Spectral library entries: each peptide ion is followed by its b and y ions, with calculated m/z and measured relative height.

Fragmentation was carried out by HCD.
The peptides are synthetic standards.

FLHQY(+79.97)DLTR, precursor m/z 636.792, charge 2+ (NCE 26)
175.119  300 "y1"
261.160  200 "b2"
276.167  200 "y2"
389.251  600 "y3"
398.219  1400 "b3"
504.278  200 "y4"
506.716  10000 "y7²⁺"
526.277  300 "b4"
563.258  1000 "y8²⁺"
747.307  800 "y5"
875.366  1300 "y6"
884.334  400 "b6"
997.418  100 "b7"
1012.425  800 "y7"

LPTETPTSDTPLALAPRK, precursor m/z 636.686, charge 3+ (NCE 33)
211.144  2500 "b2"
292.698  300 "y5²⁺"
312.192  400 "b3"
328.216  500 "y6²⁺"
384.758  300 "y7²⁺"
400.267  3000 "y3"
433.285  4399 "y8²⁺"
441.234  800 "b4"
471.304  4900 "y4"
483.808  700 "y9²⁺"
542.282  2300 "b5"
584.388  6499 "y5"
584.838  100 "y11²⁺"
635.362  100 "y12²⁺"
655.425  10000 "y6"
683.888  3701 "y13²⁺"
734.412  1300 "y14²⁺"
740.383  700 "b7"
768.509  3601 "y7"
798.933  400 "y15²⁺"
827.415  400 "b8"
849.457  600 "y16²⁺"
865.562  7202 "y8"
897.983  200 "y17²⁺"
942.441  2200 "b9"
966.609  900 "y9"
1043.489  2600 "b10"
1081.636  500 "y10"
1168.668  500 "y11"
1253.626  300 "b12"
1269.716  300 "y12"
1366.769  300 "y13"

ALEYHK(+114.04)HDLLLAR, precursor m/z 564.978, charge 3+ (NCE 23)
175.119  400 "y1"
185.128  2000 "b2"
314.171  800 "b3"
359.240  500 "y3"
419.251  300 "y7²⁺"
472.324  1200 "y4"
497.249  1700 "b7²⁺"
540.320  1600 "y8²⁺"
554.762  1899 "b8²⁺"
585.408  1200 "y5"
608.849  1899 "y9²⁺"
611.304  1500 "b9²⁺"
614.293  400 "b5"
667.846  500 "b10²⁺"
690.381  4199 "y10²⁺"
700.435  1300 "y6"
754.902  10000 "y11²⁺"
811.444  500 "y12²⁺"

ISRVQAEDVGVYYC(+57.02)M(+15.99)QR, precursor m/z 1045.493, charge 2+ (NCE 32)
175.119  2307 "y1"
357.224  1538 "b3"
784.431  1538 "b7"
899.458  10000 "b8"
998.527  1538 "b9"
1154.616  1538 "b11"
1191.529  1538 "y9"
1317.680  769 "b12"
1480.743  769 "b13"

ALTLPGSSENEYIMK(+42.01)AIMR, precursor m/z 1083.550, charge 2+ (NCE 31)
175.119  600 "y1"
185.128  3201 "b2"
286.176  7500 "b3"
419.243  700 "y3"
490.281  1100 "y4"
660.386  700 "y5"
791.427  1200 "y6"
884.424  10000 "y15²⁺"
904.511  2200 "y7"
940.966  800 "y16²⁺"
1067.574  3799 "y8"
1196.617  1200 "y9"
1310.660  1400 "y10"
1526.734  1300 "y12"
1670.788  1200 "y14"
1767.840  9902 "y15"

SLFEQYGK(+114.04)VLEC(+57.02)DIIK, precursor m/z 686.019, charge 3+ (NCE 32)
147.113  2200 "y1"
187.144  100 "y3²⁺"
201.123  6299 "b2"
260.197  1899 "y2"
348.192  1400 "b3"
373.281  1000 "y3"
445.736  400 "y7²⁺"
477.234  700 "b4"
488.308  800 "y4"
605.293  500 "b5"
616.339  700 "y9²⁺"
644.850  700 "y10²⁺"
648.339  3999 "y5"
726.382  1600 "y11²⁺"
768.356  400 "b6"
777.381  7402 "y6"
790.411  800 "y12²⁺"
825.378  200 "b7"
842.388  200 "b13²⁺"
854.932  800 "y13²⁺"
890.465  10000 "y7"
928.467  2300 "y14²⁺"
989.534  6201 "y8"
1067.516  700 "b8"
1166.584  300 "b9"
1231.672  900 "y9"
1288.693  3201 "y10"
1451.756  1600 "y11"

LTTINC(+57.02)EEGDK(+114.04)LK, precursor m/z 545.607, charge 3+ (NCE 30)
147.113  2400 "y1"
215.139  6099 "b2"
251.671  200 "y3²⁺"
260.197  1300 "y2"
309.184  500 "y4²⁺"
316.187  600 "b3"
337.695  300 "y5²⁺"
429.271  500 "b4"
502.335  2200 "y3"
543.314  700 "b5"
546.753  1600 "y8²⁺"
603.775  3999 "y9²⁺"
617.362  2000 "y4"
660.317  1801 "y10²⁺"
674.383  10000 "y5"
703.344  500 "b6"
710.840  2200 "y11²⁺"
761.364  1700 "y12²⁺"
803.426  7100 "y6"
832.387  200 "b7"
932.468  3301 "y7"
1092.499  2600 "y8"
1206.542  3501 "y9"
1319.626  300 "y10"

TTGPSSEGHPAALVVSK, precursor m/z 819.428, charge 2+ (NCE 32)
147.113  2300 "y1"
203.103  1100 "b2"
234.145  9302 "y2"
260.124  300 "b3"
333.213  5898 "y3"
432.282  2700 "y4"
444.209  200 "b5"
461.279  200 "y9²⁺"
489.790  100 "y10²⁺"
531.241  200 "b6"
545.366  1100 "y5"
547.249  900 "b12²⁺"
554.311  200 "y11²⁺"
597.828  700 "y12²⁺"
603.791  1600 "b13²⁺"
616.403  800 "y6"
641.344  400 "y13²⁺"
653.325  1000 "b14²⁺"
660.284  300 "b7"
687.440  500 "y7"
689.870  5098 "y14²⁺"
702.859  300 "b15²⁺"
717.305  300 "b8"
718.381  10000 "y15²⁺"
768.904  1899 "y16²⁺"
784.493  8599 "y8"
854.364  3401 "b9"
921.552  1100 "y9"
951.417  200 "b10"
978.573  2600 "y10"
1022.454  500 "b11"
1093.491  1000 "b12"
1107.616  1100 "y11"
1194.648  1300 "y12"
1206.575  2100 "b13"
1281.680  900 "y13"
1305.643  2600 "b14"
1378.733  500 "y14"
1404.712  1700 "b15"
1435.754  800 "y15"
1491.744  300 "b16"

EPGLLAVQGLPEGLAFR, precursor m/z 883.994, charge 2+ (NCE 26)
175.119  674 "y1"
284.124  337 "b3"
322.187  787 "y2"
393.224  1349 "y3"
397.208  674 "b4"
510.292  1686 "b5"
563.330  7417 "y5"
581.329  1798 "b6"
680.398  1461 "b7"
789.425  10000 "y7"
808.456  787 "b8"
819.472  337 "y16²⁺"
865.478  562 "b9"
902.509  1236 "y8"
959.531  6294 "y9"
978.562  1461 "b10"
1087.589  6406 "y10"
1186.658  5508 "y11"
1257.695  6182 "y12"
1370.779  1798 "y13"

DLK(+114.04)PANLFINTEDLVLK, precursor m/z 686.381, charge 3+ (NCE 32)
147.113  1100 "y1"
229.118  1500 "b2"
260.197  2000 "y2"
359.265  1500 "y3"
377.198  400 "b6²⁺"
409.237  300 "y7²⁺"
433.740  1000 "b7²⁺"
466.258  200 "y8²⁺"
471.256  8999 "b3"
472.349  1500 "y4"
507.274  500 "b8²⁺"
522.800  100 "y9²⁺"
563.816  100 "b9²⁺"
587.376  1500 "y5"
639.346  1500 "b5"
671.362  200 "b11²⁺"
716.419  2500 "y6"
753.389  3799 "b6"
793.396  100 "b13²⁺"
793.943  700 "y14²⁺"
817.467  3899 "y7"
866.473  6201 "b7"
915.012  800 "y15²⁺"
931.509  10000 "y8"
1013.541  2900 "b8"
1044.594  6099 "y9"
1126.625  300 "b9"
1191.662  2200 "y10"
1304.746  200 "y11"
1418.789  200 "y12"

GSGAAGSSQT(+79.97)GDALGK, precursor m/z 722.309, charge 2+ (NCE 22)
147.113  900 "y1"
204.134  4199 "y2"
273.119  2300 "b4"
317.218  700 "y3"
344.156  4500 "b5"
388.255  1300 "y4"
401.178  900 "b6"
488.210  900 "b7"
560.304  1200 "y6"
586.253  3401 "y12²⁺"
621.772  1200 "y13²⁺"
650.282  4099 "y14²⁺"
741.318  1100 "y7"
956.408  3999 "y9"
1043.441  2300 "y10"
1056.363  1500 "b12"
1100.462  10000 "y11"
1171.499  6201 "y12"
1240.484  1899 "b14"

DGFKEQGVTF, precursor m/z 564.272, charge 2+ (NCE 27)
166.086  4700 "y1"
173.056  100 "b2"
267.134  10000 "y2"
320.124  300 "b3"
381.674  300 "b7²⁺"
431.209  300 "b8²⁺"
448.219  300 "b4"
481.733  3000 "b9²⁺"
577.262  500 "b5"
705.320  1000 "b6"
762.342  2600 "b7"
808.420  600 "y7"
861.410  6299 "b8"
955.488  200 "y8"
962.458  1801 "b9"